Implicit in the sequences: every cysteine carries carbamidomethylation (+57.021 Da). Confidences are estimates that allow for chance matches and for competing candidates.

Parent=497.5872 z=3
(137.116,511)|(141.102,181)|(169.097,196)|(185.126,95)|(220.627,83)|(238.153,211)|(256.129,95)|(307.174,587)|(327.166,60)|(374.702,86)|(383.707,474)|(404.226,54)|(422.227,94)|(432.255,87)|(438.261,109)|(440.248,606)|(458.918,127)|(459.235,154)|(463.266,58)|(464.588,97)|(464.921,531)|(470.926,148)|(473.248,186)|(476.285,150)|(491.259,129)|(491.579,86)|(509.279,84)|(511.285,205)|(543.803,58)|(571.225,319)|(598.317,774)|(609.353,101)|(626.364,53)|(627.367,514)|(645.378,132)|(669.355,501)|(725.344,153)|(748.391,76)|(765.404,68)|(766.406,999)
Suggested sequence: R[+10.0083]AS[+79.9663]PSK[+8.0142]PASAPASR[+10.0083] (confidence 0.99)
Modifications: a heavy SILAC label on R1, phosphorylation on S3, a heavy SILAC label on K6 and a heavy SILAC label on R14
Formula: C39[13C]18H100N11[15N]10O22P
Calculated monoisotopic mass: 1489.7397 Da
Precursor error: +0.1 ppm
From protein: Microtubule-associated protein 4 (MAP4, P27816)
Residues: 785-798
Organism: Homo sapiens
Precursor neutral mass: 1489.740 Da
Peak annotations:
  185.126 y1
  440.248 y4
  220.627 y4++
  511.285 y5
  598.317 y6
  669.355 y7
  766.406 y8
  383.707 y8++
  543.803 y11++
  238.153 b2
  725.344 b6
  748.391 y8-H2O
  374.702 y8-H2O++
  307.174 b3-H3PO4
  404.226 b4-H3PO4
  491.259 b5-H3PO4
  571.225 b5-H2O
  627.367 b6-H3PO4
  491.579 parent-H2O+++
  141.102 internal-PA-CO
  169.097 internal-PA
  256.129 internal-PAS
  327.166 internal-PASA

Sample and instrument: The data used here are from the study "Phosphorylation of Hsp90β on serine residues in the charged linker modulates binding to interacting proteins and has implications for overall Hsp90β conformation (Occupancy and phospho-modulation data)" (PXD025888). The origin of the sample is Homo sapiens. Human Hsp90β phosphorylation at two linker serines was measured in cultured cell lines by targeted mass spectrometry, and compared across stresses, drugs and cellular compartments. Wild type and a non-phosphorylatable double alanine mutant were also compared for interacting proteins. The instrument was Orbitrap Fusion.